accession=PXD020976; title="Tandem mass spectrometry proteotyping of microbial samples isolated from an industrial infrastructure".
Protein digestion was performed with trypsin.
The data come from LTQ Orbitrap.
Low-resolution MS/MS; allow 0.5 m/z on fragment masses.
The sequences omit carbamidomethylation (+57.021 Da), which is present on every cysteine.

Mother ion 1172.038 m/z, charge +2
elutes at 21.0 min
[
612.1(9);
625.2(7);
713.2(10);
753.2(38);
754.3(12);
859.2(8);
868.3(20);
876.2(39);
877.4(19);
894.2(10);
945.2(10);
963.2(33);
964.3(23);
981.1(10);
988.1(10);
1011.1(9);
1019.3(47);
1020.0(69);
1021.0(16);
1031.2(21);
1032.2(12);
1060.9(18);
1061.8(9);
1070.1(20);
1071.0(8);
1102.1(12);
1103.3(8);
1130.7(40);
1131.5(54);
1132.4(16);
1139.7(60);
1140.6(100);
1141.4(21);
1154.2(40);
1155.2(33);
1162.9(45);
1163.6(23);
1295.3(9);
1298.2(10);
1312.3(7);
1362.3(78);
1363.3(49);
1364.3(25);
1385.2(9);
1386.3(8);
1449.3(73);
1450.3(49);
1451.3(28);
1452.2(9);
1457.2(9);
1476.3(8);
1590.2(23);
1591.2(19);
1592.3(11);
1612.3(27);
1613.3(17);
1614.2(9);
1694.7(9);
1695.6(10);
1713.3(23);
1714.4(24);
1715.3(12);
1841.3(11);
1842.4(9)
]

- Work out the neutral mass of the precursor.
  Result 2342.061 Da; calc: (m/z − 1.00728) × 2.

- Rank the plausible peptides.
  FGTPVQTYSPYAYDGAM[Oxidation]ALM[Oxidation]K
Conf.: secure

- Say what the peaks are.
  b6-H2O: 612.1
y5: 625.2
b7-H2O: 713.2
y7: 753.2
y7 13C: 754.3
y8: 868.3
b8-H2O: 876.2
b8-H2O 13C: 877.4
b8: 894.2
b9-H2O: 963.2
b9: 981.1
y18(2+): 1019.3
y9: 1031.2
y9 13C: 1032.2
y10: 1102.1
p-H2O(2+): 1162.9
b12-NH3: 1295.3
b12: 1312.3
y12: 1362.3
y12 13C: 1363.3
y13: 1449.3
y13 13C: 1450.3
y14: 1612.3
y14 13C: 1613.3
y15: 1713.3
y15 13C: 1714.4
y16: 1841.3
y16 13C: 1842.4